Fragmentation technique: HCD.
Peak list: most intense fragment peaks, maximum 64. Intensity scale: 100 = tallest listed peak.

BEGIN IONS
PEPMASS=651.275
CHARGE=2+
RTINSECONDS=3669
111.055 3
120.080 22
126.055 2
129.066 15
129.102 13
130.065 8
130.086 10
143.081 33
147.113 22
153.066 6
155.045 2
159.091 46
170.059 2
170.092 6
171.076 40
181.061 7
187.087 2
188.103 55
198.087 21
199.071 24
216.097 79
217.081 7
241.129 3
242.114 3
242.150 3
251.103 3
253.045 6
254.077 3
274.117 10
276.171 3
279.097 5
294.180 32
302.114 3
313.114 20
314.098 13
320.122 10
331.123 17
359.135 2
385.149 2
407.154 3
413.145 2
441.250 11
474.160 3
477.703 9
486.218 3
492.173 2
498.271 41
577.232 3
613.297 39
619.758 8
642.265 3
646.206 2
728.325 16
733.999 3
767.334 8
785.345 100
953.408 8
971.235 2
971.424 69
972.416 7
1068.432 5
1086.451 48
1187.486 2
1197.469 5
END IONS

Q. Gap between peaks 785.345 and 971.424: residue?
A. The gap amounts to 186.079; the matching residue is tryptophan (W) at residue mass 186.079.

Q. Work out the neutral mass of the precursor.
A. Applying (m/z − 1.00728) × 2 yields 1300.535 Da.

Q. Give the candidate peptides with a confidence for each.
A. NTDWGDN[Deamidated]GFFK, probability 99%

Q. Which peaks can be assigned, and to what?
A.
785.345	y7+
216.097	b2+
971.424	y8+
188.103	a2+
1086.451	y9+
159.091	imm. W
498.271	y4+
613.297	y5+
294.180	y2+
199.071	b2-NH3+
147.113	y1+
120.080	imm. F
198.087	b2-H2O+
313.114	b3-H2O+
331.123	b3+
728.325	y6+
314.098	b3-NH3+
129.102	y1-H2O+
441.250	y3+
274.117	DW-CO internal
130.086	y1-NH3+
320.122	N[Deamidated]GF internal
477.703	y8-NH3++
767.334	y7-H2O+
953.408	y8-H2O+
217.081	TD internal
1068.432	y9-H2O+
276.171	y2-H2O+
474.160	DWGD internal
302.114	DW internal
486.218	y8++
642.265	prec-H2O++
359.135	DWG internal

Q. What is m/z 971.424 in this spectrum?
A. That peak, m/z 971.424, is y8+: the last 8 residues (WGDNGFFK), charge 1+.

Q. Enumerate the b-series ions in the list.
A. b2 and b3.

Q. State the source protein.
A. Cathepsin B (CTSB, P07858), residues 301 to 311.

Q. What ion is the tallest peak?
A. m/z: 785.345 | Ion: y7+ | Description: the last 7 residues (GDNGFFK), charge 1+